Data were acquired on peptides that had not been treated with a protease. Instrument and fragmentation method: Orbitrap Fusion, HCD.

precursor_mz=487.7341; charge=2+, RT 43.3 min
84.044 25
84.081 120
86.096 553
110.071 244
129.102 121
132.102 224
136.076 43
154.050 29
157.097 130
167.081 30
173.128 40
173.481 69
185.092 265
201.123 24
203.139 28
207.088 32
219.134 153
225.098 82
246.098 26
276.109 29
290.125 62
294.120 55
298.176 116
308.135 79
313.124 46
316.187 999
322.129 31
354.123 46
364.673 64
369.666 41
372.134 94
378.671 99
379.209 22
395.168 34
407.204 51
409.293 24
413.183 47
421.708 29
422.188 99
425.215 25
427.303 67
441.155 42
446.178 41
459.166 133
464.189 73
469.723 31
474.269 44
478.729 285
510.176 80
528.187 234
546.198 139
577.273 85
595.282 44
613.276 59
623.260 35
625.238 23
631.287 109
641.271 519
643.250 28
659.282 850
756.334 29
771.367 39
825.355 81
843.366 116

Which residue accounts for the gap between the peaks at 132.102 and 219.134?
Spacing 87.032 -> serine (S), residue mass 87.032.

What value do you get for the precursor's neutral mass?
973.454 Da = 2 × (m/z − 1.00728).

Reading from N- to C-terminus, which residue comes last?
Leucine or isoleucine (L/I).

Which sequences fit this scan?
1) SM[Oxidation]HSSIPSI: very strong, 98%

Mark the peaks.
86.10 (imm. L/I); 110.07 (imm. H); 132.10 (y1); 157.10 (internal PS-CO); 167.08 (internal PS-H2O); 185.09 (internal PS); 201.12 (y2-H2O); 207.09 (internal HS-H2O); 219.13 (y2); 225.10 (internal HS); 298.18 (y3-H2O); 308.14 (b3-CH4SO); 316.19 (y3); 354.12 (b3-H2O); 369.67 (b7-H2O²⁺); 372.13 (b3); 378.67 (b7²⁺); 395.17 (b4-CH4SO); 413.18 (b8-H2O²⁺); 422.19 (b8²⁺); 425.22 (internal HSSI); 441.16 (b4-H2O); 459.17 (b4); 478.73 (prec-H2O²⁺); 528.19 (b5-H2O); 546.20 (b5); 595.28 (b6-CH4SO); 631.29 (a6); 641.27 (b6-H2O); 659.28 (b6); 756.33 (b7); 825.36 (b8-H2O); 843.37 (b8)

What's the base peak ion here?
Assignment for m/z 316.187: y3, i.e. the last 3 residues (PSI), charge 1+.

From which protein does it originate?
Polyhomeotic-like protein 3 (PHC3, Q8NDX5), residues 680 to 688.

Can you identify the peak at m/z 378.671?
m/z 378.671 is identified as b7²⁺, representing the first 7 residues (SMHSSIP), charge 2+.